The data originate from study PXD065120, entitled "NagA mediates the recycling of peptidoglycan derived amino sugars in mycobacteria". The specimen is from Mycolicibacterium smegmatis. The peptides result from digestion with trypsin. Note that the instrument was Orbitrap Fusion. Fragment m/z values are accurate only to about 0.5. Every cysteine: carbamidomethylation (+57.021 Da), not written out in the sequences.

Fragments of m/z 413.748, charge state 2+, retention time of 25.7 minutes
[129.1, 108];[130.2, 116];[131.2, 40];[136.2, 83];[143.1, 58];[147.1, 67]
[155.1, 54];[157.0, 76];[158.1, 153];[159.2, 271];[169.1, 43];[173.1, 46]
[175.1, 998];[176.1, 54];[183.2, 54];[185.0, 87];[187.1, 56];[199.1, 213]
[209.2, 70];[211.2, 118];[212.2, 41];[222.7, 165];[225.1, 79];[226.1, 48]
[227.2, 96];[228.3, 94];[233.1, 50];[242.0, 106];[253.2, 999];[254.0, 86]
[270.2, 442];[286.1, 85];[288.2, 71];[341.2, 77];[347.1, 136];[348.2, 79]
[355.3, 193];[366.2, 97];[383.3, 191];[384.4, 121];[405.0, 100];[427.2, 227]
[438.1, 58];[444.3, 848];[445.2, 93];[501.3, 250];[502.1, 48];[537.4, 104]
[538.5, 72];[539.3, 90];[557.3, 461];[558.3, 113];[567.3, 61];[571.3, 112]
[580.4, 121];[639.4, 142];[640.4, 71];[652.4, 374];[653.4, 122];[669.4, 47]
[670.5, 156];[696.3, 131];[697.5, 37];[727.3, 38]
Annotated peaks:
175.1: y1
347.1: y3
444.3: y4
222.7: y4^2
557.3: y5
270.2: b2
383.3: b3
537.4: b5
652.4: b6
157.0: y1-H2O
158.1: y1-NH3
427.2: y4-NH3
539.3: y5-H2O
253.2: b2-NH3
355.3: a3
405.0: precursor-H2O^2
445.2: y4+i
558.3: y5+i
653.4: b6+i
Sequence: LRIPGDR, 0.98
Calculated monoisotopic mass: 825.4821 Da
Bonds covered: 5 of 6